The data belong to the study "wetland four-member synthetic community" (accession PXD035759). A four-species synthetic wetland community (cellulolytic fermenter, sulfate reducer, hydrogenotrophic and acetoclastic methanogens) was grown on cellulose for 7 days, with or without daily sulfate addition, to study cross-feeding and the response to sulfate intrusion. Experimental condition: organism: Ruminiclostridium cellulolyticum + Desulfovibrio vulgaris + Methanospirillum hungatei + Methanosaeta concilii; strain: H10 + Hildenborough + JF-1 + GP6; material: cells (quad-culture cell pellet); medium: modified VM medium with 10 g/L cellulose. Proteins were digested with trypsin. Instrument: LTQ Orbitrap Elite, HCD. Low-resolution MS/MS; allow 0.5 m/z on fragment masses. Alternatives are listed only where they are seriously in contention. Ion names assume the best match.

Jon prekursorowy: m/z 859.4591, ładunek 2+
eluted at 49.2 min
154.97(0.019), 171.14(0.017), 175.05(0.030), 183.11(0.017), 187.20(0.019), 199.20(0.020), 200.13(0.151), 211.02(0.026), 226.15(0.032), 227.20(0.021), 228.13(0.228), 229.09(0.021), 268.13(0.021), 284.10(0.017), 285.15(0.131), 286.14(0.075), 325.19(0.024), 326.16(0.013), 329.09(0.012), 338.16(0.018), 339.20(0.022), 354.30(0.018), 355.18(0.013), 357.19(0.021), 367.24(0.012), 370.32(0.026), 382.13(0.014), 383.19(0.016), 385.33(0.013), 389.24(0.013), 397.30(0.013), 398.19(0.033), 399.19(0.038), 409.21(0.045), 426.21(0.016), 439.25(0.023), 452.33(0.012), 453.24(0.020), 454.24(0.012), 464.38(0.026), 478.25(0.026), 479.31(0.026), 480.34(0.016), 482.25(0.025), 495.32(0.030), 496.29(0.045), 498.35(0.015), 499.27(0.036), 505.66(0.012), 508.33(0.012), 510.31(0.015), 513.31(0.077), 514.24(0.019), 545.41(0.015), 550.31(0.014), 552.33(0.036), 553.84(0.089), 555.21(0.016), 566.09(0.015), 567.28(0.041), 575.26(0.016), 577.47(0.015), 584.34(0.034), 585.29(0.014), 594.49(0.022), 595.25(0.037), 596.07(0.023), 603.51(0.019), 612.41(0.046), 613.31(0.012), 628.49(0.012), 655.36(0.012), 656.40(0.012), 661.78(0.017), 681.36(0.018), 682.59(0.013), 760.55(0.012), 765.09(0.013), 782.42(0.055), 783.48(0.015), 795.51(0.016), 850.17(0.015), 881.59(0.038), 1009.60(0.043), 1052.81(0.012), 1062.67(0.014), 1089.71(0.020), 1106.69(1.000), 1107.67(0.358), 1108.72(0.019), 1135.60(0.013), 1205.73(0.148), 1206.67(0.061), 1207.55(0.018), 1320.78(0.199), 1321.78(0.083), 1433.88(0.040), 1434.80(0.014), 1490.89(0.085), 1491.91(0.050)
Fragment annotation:
  175.05 y1
  439.25 y3
  552.33 y4
  782.42 y6
  881.59 y7
  1106.69 y9
  553.84 y9 2+
  1205.73 y10
  1320.78 y11
  1433.88 y12
  1490.89 y13
  228.13 b2
  285.15 b3
  398.19 b4
  513.31 b5
  612.41 b6
  268.13 b3-NH3
  495.32 b5-H2O
  496.29 b5-NH3
  595.25 b6-NH3
  200.13 a2
  370.32 a4
  584.34 a6
  514.24 b5 isotope
  613.31 b6 isotope
  783.48 y6 isotope
  1107.67 y9 isotope
  1206.67 y10 isotope
  1321.78 y11 isotope
  1434.80 y12 isotope
  1491.91 y13 isotope
First choice: NLGLDVPQVTELTYR
Confidence: high
Formula: C76H124N20O25
Monoisotopic mass: 1716.9046 Da
Precursor mass error: -0.6 ppm
Backbone bonds with an ion: 10 of 14
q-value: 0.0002
Protein match: ABC transporter related (Ccel_0789, B8I810)
Residues: 242-256
Organism: Ruminiclostridium cellulolyticum